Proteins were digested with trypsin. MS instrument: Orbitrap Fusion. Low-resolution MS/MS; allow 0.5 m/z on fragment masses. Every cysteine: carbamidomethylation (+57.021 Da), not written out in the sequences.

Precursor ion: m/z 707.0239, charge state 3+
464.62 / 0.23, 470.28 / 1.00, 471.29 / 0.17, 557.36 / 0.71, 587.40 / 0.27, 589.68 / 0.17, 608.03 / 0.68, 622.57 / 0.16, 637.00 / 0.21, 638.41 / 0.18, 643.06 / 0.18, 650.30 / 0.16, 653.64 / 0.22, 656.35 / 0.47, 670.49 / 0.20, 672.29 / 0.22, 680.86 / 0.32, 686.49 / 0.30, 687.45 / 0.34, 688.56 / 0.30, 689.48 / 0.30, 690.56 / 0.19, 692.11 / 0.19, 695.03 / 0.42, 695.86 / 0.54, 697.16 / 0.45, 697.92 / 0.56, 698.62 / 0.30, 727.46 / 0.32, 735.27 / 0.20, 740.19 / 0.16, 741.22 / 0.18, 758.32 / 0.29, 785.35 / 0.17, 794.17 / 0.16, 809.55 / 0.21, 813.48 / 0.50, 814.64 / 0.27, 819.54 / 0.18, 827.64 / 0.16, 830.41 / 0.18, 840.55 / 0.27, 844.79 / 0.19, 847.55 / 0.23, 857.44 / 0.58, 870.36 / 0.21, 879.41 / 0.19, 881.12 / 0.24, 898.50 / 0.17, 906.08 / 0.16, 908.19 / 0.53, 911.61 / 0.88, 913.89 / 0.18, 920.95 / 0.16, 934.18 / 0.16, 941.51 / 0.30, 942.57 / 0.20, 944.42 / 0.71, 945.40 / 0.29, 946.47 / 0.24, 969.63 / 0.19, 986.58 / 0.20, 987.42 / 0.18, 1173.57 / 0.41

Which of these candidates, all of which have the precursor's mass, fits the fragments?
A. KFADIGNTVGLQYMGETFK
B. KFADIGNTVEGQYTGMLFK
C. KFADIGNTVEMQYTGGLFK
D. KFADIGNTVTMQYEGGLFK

D.

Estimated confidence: confident, 99%
Assigned peaks: y6 at 650.30, y7 at 813.48, y8 at 941.51, y10 at 1173.57, y10++ at 587.40, y11++ at 637.00, y12++ at 687.45, b8 at 847.55, b5-H2O at 557.36, b8-NH3 at 830.41, b15-H2O++ or a8 at 819.54, y7 M+1 at 814.64, y8 M+1 at 942.57